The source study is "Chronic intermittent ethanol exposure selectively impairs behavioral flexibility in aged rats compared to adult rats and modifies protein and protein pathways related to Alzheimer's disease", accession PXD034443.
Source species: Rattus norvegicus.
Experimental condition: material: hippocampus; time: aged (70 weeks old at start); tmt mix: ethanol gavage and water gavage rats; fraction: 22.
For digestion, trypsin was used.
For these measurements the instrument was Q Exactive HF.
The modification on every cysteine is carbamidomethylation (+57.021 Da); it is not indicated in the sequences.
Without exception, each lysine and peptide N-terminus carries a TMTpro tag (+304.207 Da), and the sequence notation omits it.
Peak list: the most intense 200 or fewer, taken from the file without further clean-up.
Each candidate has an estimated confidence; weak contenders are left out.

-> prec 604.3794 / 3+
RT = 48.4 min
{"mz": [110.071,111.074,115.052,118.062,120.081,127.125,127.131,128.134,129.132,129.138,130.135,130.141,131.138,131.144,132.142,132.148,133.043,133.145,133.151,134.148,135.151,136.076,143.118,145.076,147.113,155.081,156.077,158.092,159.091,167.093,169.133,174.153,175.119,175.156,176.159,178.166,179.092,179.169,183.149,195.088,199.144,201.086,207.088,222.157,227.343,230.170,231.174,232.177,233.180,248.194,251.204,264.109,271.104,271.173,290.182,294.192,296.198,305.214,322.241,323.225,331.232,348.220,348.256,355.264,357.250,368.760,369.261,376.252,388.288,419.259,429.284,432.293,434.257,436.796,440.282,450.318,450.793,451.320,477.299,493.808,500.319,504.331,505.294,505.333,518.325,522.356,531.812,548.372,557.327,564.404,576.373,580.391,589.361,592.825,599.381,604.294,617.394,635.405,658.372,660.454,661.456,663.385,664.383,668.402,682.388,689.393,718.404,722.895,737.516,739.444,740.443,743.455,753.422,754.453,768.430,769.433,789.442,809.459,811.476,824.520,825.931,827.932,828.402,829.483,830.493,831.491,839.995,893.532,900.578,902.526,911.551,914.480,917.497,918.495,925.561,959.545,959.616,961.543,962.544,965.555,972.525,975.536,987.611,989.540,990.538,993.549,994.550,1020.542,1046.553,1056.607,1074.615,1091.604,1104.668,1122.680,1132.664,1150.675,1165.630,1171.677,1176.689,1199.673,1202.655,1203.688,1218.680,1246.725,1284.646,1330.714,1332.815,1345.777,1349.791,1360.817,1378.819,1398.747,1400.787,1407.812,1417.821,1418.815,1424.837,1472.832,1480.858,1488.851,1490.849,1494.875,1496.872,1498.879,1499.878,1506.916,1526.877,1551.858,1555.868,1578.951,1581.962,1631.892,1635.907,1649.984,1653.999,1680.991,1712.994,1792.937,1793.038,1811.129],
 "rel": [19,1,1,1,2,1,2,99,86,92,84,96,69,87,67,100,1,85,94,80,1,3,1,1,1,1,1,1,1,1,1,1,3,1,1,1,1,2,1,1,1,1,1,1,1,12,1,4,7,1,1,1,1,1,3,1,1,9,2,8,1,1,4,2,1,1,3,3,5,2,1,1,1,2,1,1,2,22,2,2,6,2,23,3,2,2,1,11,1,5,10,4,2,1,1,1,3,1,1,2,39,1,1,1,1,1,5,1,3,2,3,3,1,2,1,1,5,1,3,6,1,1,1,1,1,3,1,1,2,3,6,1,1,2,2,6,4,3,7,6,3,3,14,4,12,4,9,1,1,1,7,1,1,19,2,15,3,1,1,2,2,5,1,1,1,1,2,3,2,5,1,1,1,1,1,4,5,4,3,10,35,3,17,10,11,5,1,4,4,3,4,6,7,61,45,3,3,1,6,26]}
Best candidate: KYSYPLK - 0.99
PTMs: only the fixed ones
Theoretical neutral mass: 1810.1174 Da
Mass error: -0.6 ppm
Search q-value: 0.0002
Organism: Rattus norvegicus
Observed mass: 1810.116 Da
Residues the ladder does not order: none
Peaks accounted for:
451.320,y1
564.404,y2
661.456,y3
331.232,y3 2+
824.520,y4
911.551,y5
1074.615,y6
737.516,b1
369.261,b1 2+
900.578,b2
450.793,b2 2+
987.611,b3
1150.675,b4
1360.817,b6
1056.607,y6-H2O
1132.664,b4-H2O
959.616,a3
1122.680,a4
1332.815,a6
1811.129,p
136.076,Imm-Y
305.214,whole tag
127.125,reporter ion
127.131,reporter ion
128.134,reporter ion
129.132,reporter ion
129.138,reporter ion
130.135,reporter ion
130.141,reporter ion
131.138,reporter ion
131.144,reporter ion
132.142,reporter ion
132.148,reporter ion
133.145,reporter ion
133.151,reporter ion
134.148,reporter ion
135.151,reporter ion